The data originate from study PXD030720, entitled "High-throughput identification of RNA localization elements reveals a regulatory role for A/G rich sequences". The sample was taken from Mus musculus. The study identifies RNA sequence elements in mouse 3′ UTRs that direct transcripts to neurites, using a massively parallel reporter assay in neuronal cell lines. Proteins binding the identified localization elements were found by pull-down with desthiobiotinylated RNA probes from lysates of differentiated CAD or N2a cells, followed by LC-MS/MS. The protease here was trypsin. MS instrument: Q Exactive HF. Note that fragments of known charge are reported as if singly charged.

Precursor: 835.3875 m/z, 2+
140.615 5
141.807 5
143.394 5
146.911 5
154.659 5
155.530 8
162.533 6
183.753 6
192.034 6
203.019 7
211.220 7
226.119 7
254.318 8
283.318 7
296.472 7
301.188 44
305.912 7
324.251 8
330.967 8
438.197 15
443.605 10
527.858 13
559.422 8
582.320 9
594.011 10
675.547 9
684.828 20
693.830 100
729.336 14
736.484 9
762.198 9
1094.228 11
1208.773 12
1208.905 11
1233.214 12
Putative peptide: [-17.0265]-QTAPGAEAEGSTSQAPGK (confidence 60%) or none of these (confidence 40%)
Measured neutral mass: 1668.760 Da
Labelled peaks: 301.19 is y3; 693.83 is y15++; 729.34 is y16++; 438.20 is b5; 684.83 is y15-H2O++; 226.12 is int(APG)